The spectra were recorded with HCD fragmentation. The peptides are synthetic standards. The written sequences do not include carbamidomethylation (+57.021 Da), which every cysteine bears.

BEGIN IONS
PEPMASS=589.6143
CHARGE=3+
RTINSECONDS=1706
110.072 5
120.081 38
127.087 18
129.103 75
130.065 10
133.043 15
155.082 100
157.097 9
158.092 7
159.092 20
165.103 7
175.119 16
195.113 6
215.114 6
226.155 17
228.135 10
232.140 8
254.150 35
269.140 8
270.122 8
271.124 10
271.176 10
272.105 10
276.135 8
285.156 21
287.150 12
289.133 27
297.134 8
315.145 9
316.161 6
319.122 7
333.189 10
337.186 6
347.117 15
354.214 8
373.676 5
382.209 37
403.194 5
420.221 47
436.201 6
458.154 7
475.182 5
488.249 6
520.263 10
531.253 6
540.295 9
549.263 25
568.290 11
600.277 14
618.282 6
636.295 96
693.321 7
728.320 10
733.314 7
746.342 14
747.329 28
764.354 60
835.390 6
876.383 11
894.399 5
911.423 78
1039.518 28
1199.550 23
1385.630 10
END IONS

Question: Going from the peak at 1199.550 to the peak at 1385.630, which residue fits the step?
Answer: The two peaks differ by 186.080; this matches tryptophan (W), residue mass 186.079.

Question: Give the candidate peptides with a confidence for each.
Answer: PGVQWCKFQSESTGR - firm

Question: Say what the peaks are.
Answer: 175.119 -> y1 | 232.140 -> y2 | 333.189 -> y3 | 420.221 -> y4 | 549.263 -> y5 | 636.295 -> y6 | 764.354 -> y7 | 911.423 -> y8 | 1039.518 -> y9 | 520.263 -> y9²⁺ | 1199.550 -> y10 | 600.277 -> y10²⁺ | 1385.630 -> y11 | 693.321 -> y11²⁺ | 835.390 -> y14²⁺ | 155.082 -> b2 | 254.150 -> b3 | 382.209 -> b4 | 568.290 -> b5 | 728.320 -> b6 | 158.092 -> y1-NH3 | 215.114 -> y2-NH3 | 316.161 -> y3-NH3 | 403.194 -> y4-NH3 | 531.253 -> y5-H2O | 618.282 -> y6-H2O | 746.342 -> y7-H2O | 747.329 -> y7-NH3 | 373.676 -> y7-H2O²⁺ | 894.399 -> y8-NH3 | 127.087 -> a2 | 226.155 -> a3 | 354.214 -> a4 | 540.295 -> a5 | 129.103 -> int(GV-CO) | 157.097 -> int(GV) | 228.135 -> int(VQ) | 276.135 -> int(FQ) | 285.156 -> int(GVQ) | 287.150 -> int(QW-CO) | 289.133 -> int(CK) | 315.145 -> int(QW) | 319.122 -> int(WC-CO) | 347.117 -> int(WC) | 436.201 -> int(CKF) | 120.081 -> imm F | 133.043 -> imm C(cam) | 159.092 -> imm W

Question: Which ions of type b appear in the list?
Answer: b2, b3, b4, b5 and b6.

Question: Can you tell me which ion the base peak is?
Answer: At m/z 155.082: b2, corresponding to the first 2 residues (PG), charge 1+.

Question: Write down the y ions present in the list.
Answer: y1, y2, y3, y4, y5, y6, y7, y8, y9, y10, y11 and y14.

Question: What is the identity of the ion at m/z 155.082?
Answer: m/z 155.082 is assigned as b2, that is, the first 2 residues (PG), charge 1+.